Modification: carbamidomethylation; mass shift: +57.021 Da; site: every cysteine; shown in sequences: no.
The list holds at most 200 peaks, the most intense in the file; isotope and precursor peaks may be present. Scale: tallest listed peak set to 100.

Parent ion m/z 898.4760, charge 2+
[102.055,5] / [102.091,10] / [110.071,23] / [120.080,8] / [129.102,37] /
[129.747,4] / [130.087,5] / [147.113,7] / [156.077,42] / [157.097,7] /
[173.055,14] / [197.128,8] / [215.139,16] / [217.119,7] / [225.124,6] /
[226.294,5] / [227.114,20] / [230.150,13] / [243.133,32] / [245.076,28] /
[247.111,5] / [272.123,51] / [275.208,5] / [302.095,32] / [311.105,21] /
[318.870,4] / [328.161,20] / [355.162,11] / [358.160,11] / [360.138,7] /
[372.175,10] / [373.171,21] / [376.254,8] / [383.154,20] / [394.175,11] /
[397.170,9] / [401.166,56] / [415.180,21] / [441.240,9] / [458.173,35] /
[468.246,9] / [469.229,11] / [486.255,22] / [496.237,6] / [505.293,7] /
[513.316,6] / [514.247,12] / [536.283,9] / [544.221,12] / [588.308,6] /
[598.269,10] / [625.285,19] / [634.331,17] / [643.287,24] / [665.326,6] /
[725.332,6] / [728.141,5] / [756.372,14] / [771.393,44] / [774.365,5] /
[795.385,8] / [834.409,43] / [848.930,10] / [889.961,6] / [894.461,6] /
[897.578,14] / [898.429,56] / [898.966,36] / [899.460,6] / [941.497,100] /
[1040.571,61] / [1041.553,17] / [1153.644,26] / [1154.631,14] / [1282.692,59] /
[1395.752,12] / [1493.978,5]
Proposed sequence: VGDEIEIVGIHEETKK
Confidence: 0.99
Alternatives: n/a
Elemental formula: C78H130N20O28 | Theoretical neutral mass: 1794.9363 Da | Matched intensity: 63% | Bonds covered: 14 of 15 | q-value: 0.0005 | Observed mass: 1794.937 Da | Residues whose order the peaks leave open: G9-I10
Labelled peaks: 941.497 -> y8+ | 1040.571 -> y9+ | 1282.692 -> y11+ | 401.166 -> b4+ | 272.123 -> b3+ | 771.393 -> y6+ | 129.102 -> a2+ | 302.095 -> GDE internal | 243.133 -> EI internal | 245.076 -> DE internal | 1153.644 -> y10+ | 643.287 -> b6+ | 110.071 -> immonium H | 486.255 -> a5+ | 373.171 -> a4+ | 415.180 -> GDEI internal | 383.154 -> b4-H2O+ | 625.285 -> b6-H2O+ | 634.331 -> y5+ | 215.139 -> EI-CO internal | 756.372 -> b7+ | 173.055 -> GD internal | 230.150 -> TK internal | 514.247 -> b5+ | 1395.752 -> y12+ | 358.160 -> DEI internal | 848.930 -> y15++ | 372.175 -> EIE internal | 376.254 -> y3+ | 360.138 -> EET internal | 157.097 -> b2+ | 147.113 -> y1+ | 505.293 -> y4+ | 889.961 -> prec-NH3++ | 496.237 -> b5-H2O+ | 225.124 -> EI-H2O internal | 894.461 -> b9-H2O+ | 275.208 -> y2+ | 102.055 -> immonium E | 130.087 -> y1-NH3+

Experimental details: The proteins were cleaved with trypsin. The peptides were measured on Q Exactive. Processing: isotope clusters collapsed and converted to charge 1; other peaks left as measured.